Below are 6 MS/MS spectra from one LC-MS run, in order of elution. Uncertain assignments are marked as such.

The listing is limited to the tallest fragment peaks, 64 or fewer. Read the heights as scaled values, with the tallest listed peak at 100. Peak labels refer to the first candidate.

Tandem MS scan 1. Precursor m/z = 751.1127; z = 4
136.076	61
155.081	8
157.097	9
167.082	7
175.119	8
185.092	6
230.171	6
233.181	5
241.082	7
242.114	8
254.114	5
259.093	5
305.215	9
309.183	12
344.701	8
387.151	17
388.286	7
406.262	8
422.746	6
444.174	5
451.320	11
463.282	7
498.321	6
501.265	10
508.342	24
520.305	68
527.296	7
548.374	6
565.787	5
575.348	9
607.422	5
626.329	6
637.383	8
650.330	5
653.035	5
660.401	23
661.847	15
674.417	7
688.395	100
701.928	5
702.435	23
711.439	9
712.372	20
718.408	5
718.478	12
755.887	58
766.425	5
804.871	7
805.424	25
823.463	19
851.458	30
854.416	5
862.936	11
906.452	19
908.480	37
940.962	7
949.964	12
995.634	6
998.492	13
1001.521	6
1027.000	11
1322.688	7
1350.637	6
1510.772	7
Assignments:
- 175.119: y1
- 607.422: y2
- 527.296: y6(2+)
- 804.871: y11(2+)
- 854.416: y12(2+)
- 406.262: b1
- 463.282: b2
- 520.305: b3
- 688.395: b5
- 851.458: b6
- 908.480: b7
- 626.329: y8-H3PO4(2+)
- 1322.688: y9-H3PO4
- 661.847: y9-H3PO4(2+)
- 712.372: y10-H3PO4(2+)
- 1510.772: y11-H3PO4
- 755.887: y11-H3PO4(2+)
- 805.424: y12-H3PO4(2+)
- 862.936: y13-H3PO4(2+)
- 906.452: y14-H3PO4(2+)
- 949.964: y15-H3PO4(2+)
- 998.492: y16-H3PO4(2+)
- 1027.000: y17-H3PO4(2+)
- 660.401: a5
- 823.463: a6
- 155.081: GP internal
- 157.097: PS-CO internal
- 167.082: PS-H2O internal
- 185.092: PS internal
- 242.114: GPS internal
- 387.151: PSSD internal
- 136.076: imm(Y)
- 305.215: whole tag
Candidates, best first:
1. (tmtpro)-TGGPAYGPSSDVSTAS(ph)ETESEK(tmtpro)R (confidence 0.85)
2. (tmtpro)-TGGPAYGPSSDVSTASETES(ph)EK(tmtpro)R (confidence 0.05)
Calculated monoisotopic mass: 3000.4211 Da

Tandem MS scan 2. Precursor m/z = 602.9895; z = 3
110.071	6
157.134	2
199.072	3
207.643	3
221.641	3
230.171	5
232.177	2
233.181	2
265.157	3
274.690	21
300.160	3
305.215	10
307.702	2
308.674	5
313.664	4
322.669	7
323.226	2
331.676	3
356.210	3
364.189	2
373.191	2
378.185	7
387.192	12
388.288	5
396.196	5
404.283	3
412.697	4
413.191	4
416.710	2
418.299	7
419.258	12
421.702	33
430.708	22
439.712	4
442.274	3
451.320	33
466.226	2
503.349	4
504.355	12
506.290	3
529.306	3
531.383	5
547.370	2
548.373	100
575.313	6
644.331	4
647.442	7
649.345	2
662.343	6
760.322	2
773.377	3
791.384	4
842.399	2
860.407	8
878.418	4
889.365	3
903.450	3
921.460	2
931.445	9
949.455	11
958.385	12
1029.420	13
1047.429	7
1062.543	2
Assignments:
- 451.320: y1
- 548.373: y2
- 274.690: y2(2+)
- 647.442: y3
- 419.258: b1
- 506.290: b2
- 760.322: b4
- 889.365: b5
- 1047.429: b7
- 575.313: b3-H3PO4
- 662.343: b4-H3PO4
- 791.384: b5-H3PO4
- 878.418: b6-H3PO4
- 958.385: b6-H2O
- 949.455: b7-H3PO4
- 1029.420: b7-H2O
- 1062.543: b8-H3PO4
- 305.215: whole tag
Candidates, best first:
1. (tmtpro)-NSS(ph)SESAIVPK(tmtpro) (confidence 0.80)
2. (tmtpro)-NSSS(ph)ESAIVPK(tmtpro) (confidence 0.20)

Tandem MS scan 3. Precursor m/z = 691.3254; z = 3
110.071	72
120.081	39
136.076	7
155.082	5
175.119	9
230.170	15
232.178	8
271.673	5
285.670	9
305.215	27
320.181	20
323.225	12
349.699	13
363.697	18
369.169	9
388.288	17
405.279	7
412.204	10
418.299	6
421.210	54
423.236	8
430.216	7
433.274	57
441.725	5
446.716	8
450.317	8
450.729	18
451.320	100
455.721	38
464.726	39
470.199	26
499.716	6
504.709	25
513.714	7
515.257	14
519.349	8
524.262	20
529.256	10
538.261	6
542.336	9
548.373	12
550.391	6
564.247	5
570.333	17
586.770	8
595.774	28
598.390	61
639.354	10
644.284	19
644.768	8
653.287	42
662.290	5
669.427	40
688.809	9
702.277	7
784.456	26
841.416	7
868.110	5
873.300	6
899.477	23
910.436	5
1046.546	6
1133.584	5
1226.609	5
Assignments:
- 451.320: y1
- 598.390: y2
- 669.427: y3
- 784.456: y4
- 899.477: y5
- 1046.546: y6
- 1133.584: y7
- 433.274: b1
- 570.333: b2
- 285.670: b2(2+)
- 369.169: b3(2+)
- 470.199: b5(2+)
- 513.714: b6(2+)
- 644.768: b8(2+)
- 702.277: b9(2+)
- 639.354: b3-H3PO4
- 320.181: b3-H3PO4(2+)
- 363.697: b4-H3PO4(2+)
- 841.416: b5-H3PO4
- 421.210: b5-H3PO4(2+)
- 464.726: b6-H3PO4(2+)
- 504.709: b6-H2O(2+)
- 538.261: b7-H3PO4(2+)
- 595.774: b8-H3PO4(2+)
- 653.287: b9-H3PO4(2+)
- 688.809: b10-H3PO4(2+)
- 405.279: a1
- 542.336: a2
- 110.071: imm(H)
- 120.081: imm(F)
- 305.215: whole tag
Candidates, best first:
1. (tmtpro)-QHS(ph)SDSFDDAFK(tmtpro) (confidence 0.98)
Calculated monoisotopic mass: 2070.9545 Da

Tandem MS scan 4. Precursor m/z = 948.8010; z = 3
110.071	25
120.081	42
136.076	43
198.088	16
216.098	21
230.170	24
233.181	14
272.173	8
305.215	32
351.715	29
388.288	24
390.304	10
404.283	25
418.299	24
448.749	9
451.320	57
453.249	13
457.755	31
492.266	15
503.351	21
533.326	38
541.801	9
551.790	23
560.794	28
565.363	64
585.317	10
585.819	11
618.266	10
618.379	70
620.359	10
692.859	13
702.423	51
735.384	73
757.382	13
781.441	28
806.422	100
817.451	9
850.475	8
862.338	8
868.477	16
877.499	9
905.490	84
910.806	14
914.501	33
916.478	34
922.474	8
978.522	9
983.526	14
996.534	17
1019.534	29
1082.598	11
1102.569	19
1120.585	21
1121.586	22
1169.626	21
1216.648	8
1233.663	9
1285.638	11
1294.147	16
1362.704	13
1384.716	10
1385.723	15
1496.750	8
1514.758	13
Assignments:
- 451.320: y1
- 565.363: y2
- 702.423: y3
- 351.715: y3(2+)
- 817.451: y4
- 914.501: y5
- 457.755: y5(2+)
- 418.299: b1
- 533.326: b2
- 620.359: b3
- 735.384: b4
- 806.422: b5
- 905.490: b6
- 1019.534: b7
- 1120.585: b8
- 1233.663: b9
- 1362.704: b10
- 448.749: y5-H2O(2+)
- 983.526: y6-H3PO4
- 492.266: y6-H3PO4(2+)
- 1082.598: y7-H3PO4
- 541.801: y7-H3PO4(2+)
- 1169.626: y8-H3PO4
- 585.317: y8-H3PO4(2+)
- 1384.716: y10-H3PO4
- 692.859: y10-H3PO4(2+)
- 757.382: y11-H3PO4(2+)
- 1102.569: b8-H2O
- 1216.648: b9-NH3
- 390.304: a1
- 877.499: a6
- 198.088: NT-H2O internal
- 216.098: NT internal
- 110.071: imm(H)
- 305.215: whole tag
- 585.819: y8-H3PO4(2+) 13C
- 1121.586: b8 13C
- 1385.723: y10-H3PO4 13C
Candidates, best first:
1. (tmtpro)-LDSDAVNTIESQSVS(ph)PDHNK(tmtpro) (confidence 0.99)
Calculated monoisotopic mass: 2843.3835 Da

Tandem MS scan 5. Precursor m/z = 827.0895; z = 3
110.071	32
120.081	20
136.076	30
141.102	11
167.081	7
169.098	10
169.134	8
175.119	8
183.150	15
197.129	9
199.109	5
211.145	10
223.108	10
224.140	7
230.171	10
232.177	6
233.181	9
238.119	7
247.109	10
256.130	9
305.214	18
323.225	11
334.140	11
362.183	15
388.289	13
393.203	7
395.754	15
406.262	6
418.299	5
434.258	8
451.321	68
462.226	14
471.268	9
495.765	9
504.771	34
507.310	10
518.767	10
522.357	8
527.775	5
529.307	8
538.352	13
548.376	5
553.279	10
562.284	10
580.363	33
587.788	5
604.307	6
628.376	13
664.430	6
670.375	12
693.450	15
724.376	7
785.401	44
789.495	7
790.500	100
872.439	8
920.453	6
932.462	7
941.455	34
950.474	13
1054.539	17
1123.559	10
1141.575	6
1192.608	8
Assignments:
- 451.321: y1
- 580.363: y2
- 693.450: y3
- 790.500: y4
- 395.754: y4(2+)
- 406.262: b1
- 507.310: b2
- 670.375: b3
- 785.401: b4
- 872.439: b5
- 941.455: b6-H3PO4
- 1054.539: b7-H3PO4
- 1141.575: b8-H3PO4
- 169.134: VP-CO internal
- 183.150: PL-CO internal
- 197.129: VP internal
- 211.145: PL internal
- 136.076: imm(Y)
- 305.214: whole tag
Candidates, best first:
1. (tmtpro)-TTYDSS(ph)LSSYTVPLEK(tmtpro) (confidence 0.90)
Calculated monoisotopic mass: 2478.2428 Da

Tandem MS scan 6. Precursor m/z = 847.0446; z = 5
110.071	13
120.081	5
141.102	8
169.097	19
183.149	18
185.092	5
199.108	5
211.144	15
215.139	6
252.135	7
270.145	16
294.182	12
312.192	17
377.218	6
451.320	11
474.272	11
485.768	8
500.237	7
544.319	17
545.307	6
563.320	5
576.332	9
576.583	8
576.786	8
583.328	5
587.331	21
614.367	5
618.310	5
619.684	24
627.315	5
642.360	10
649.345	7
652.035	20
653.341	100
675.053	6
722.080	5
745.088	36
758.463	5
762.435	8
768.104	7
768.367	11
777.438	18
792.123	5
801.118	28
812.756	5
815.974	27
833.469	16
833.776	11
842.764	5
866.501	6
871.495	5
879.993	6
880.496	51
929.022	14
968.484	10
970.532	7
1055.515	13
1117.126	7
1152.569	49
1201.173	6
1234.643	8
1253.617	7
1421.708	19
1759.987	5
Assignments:
- 653.341: y5
- 768.367: y6
- 968.484: y8
- 1055.515: y9
- 1152.569: y10
- 576.786: y10(2+)
- 1253.617: y11
- 627.315: y11(2+)
- 1421.708: y13
- 649.345: b3
- 762.435: b4
- 833.469: b5
- 970.532: b6
- 485.768: b6(2+)
- 758.463: b8(2+)
- 815.974: b9(2+)
- 544.319: b9(3+)
- 1759.987: b10
- 880.496: b10(2+)
- 587.331: b10(3+)
- 929.022: b11(2+)
- 619.684: b11(3+)
- 652.035: b12(3+)
- 722.080: b14(3+)
- 833.776: b17(3+)
- 618.310: y11-H2O(2+)
- 871.495: b10-H2O(2+)
- 1117.126: b15-H3PO4(2+)
- 1201.173: b17-H3PO4(2+)
- 141.102: PA-CO internal
- 169.097: PA internal
- 183.149: PL-CO internal
- 185.092: PS internal
- 199.108: TP internal
- 211.144: PL internal
- 215.139: LT internal
- 252.135: TPA-H2O internal
- 270.145: TPA internal
- 294.182: PLT-H2O internal
- 312.192: PLT internal
- 500.237: PSSLD internal
- 110.071: imm(H)
- 120.081: imm(F)
Candidates, best first:
1. (tmtpro)-ESQLAHIK(tmtpro)DEPPPLS(ph)PAPLTPATPSSLDPFFSR (confidence 0.95)
Calculated monoisotopic mass: 4230.1899 Da

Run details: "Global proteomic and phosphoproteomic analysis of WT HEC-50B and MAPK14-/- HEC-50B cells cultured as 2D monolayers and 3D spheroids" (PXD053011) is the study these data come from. Organism of origin: Homo sapiens. CSK lysis, reduction/alkylation, LysC/trypsin digestion, TMTpro 16plex labelling, pooling, high pH reversed-phase fractionation, Fe-NTA phosphopeptide enrichment; nanoLC on Aurora C18, 100 min gradient, Orbitrap Exploris 480 turboTMTpro, HCD. Recorded for this sample: strain: HEC-50B; material: cells; time: 12 days culture; extract: phosphopeptides (Fe-NTA enrichment); mixed conditions: wild type and MAPK14 knockout, 2D monolayer and 3D spheroid; fraction: 3. Proteins were digested with trypsin. Instrument: Orbitrap Exploris 480; fragmentation: HCD.